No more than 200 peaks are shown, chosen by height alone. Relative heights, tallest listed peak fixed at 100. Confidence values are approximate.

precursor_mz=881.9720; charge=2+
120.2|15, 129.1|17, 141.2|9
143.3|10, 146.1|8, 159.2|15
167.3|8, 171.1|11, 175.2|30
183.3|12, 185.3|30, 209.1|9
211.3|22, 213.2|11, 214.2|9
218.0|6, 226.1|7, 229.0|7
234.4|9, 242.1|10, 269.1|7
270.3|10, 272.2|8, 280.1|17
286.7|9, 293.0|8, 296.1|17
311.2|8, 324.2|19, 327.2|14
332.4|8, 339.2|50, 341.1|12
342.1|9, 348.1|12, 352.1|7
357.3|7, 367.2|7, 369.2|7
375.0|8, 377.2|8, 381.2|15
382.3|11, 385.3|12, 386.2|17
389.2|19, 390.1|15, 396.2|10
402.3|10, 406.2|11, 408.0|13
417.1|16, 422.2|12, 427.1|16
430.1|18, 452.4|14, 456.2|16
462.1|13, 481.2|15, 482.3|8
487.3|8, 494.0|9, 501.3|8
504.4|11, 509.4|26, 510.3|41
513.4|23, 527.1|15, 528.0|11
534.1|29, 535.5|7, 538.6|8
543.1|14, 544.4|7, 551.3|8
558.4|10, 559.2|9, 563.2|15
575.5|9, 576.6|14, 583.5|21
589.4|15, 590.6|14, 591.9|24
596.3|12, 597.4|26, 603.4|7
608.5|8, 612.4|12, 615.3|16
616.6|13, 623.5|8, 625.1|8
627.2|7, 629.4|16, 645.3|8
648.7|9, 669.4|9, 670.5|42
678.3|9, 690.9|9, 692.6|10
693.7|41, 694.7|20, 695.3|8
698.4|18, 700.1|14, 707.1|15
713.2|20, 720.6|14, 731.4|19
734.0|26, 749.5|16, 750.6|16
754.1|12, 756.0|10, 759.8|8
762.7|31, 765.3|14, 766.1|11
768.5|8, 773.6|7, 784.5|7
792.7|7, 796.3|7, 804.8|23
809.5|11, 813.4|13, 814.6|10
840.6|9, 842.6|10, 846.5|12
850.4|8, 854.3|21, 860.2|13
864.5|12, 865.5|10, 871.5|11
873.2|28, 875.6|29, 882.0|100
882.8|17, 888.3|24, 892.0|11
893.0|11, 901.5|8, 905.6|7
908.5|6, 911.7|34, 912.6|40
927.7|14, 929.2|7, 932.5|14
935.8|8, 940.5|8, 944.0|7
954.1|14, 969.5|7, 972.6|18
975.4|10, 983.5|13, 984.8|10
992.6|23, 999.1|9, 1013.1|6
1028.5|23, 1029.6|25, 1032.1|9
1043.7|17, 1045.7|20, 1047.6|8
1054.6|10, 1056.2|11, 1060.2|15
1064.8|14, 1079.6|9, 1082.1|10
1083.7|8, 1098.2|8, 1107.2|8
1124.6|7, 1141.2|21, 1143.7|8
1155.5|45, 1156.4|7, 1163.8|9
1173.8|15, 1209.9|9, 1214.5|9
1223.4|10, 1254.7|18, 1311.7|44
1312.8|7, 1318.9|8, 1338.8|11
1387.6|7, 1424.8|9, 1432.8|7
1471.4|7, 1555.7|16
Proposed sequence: GAPLIGVTAAYGMALAMR (prob. 0.99)
Mods: none | Calculated mass: 1761.9270 Da | Matched intensity: 16% | Bond coverage: 13 of 17 | Protein: Methylthioribose-1-phosphate isomerase (mtnA, B7KZ66) | Protein's organism: Methylorubrum extorquens | Measured neutral mass: 1761.929 Da
Matched peaks: 129.1 is b2, 175.2 is y1, 226.1 is b3, 311.2 is a4, 339.2 is b4, 377.2 is y3, 452.4 is b5, 509.4 is b6, 608.5 is b7, 692.6 is y6, 713.2 is y14^2, 731.4 is y7-18, 749.5 is y7, 873.2 is precursor-18^2, 912.6 is y8, 983.5 is y9, 1054.6 is y10, 1155.5 is y11, 1156.4 is y11+i, 1254.7 is y12, 1311.7 is y13, 1312.8 is y13+i, 1424.8 is y14

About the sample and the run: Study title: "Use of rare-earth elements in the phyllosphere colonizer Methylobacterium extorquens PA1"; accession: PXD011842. Material from Methylorubrum extorquens PA1 was analysed. Conditions of this sample: strain: PA1; material: bacterial cells. Peptides were generated by digestion with trypsin. MS/MS on Orbitrap Fusion, fragmentation by HCD. Expect fragment mass errors of up to 0.5 m/z.